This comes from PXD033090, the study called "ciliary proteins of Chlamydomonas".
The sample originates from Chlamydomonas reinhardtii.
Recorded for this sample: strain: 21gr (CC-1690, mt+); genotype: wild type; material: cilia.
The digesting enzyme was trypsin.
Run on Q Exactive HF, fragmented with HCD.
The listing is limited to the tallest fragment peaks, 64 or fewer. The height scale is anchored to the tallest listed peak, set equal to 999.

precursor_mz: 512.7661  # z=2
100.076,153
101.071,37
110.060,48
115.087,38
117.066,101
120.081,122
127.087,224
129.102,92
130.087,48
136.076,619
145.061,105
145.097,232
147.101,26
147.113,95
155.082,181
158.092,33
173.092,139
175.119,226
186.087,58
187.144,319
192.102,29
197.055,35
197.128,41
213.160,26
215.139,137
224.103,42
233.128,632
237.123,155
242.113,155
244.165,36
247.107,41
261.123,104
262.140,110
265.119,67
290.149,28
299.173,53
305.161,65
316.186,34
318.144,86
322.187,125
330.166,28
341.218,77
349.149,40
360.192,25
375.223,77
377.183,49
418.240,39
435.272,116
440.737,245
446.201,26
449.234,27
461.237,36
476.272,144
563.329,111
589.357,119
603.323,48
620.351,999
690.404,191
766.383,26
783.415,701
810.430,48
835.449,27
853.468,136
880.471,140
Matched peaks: imm Q 101.07, a2+ 117.07, imm F 120.08, internal-GP-CO 127.09, imm Y 136.08, b2+ 145.06, internal-GP 155.08, y1-NH3+ 158.09, y1+ 175.12, internal-GQ 186.09, b3-H2O+ 224.10, internal-PY-CO 233.13, b3+ 242.11, internal-PY 261.12, internal-GQI 299.17, y2-NH3+ 305.16, internal-GPY 318.14, y2+ 322.19, internal-YGQ 349.15, y3-NH3+ 418.24, y3+ 435.27, y7++ 440.74, internal-PYGQ 446.20, y4+ 563.33, y5-NH3+ 603.32, y5+ 620.35, y6-NH3+ 766.38, y6+ 783.42, y7+ 880.47
Leading candidate: SGPYGQIFR (confidence 0.99)
Modifications: none; Formula: C47H69N13O13; Calculated monoisotopic mass: 1023.5138 Da; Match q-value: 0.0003; Protein match: Tubulin beta-1/beta-2 chain (TUBB1, P04690); Location: 78-86; Species: Chlamydomonas reinhardtii; Neutral mass: 1023.518 Da; Residues whose order the peaks leave open: S1-G2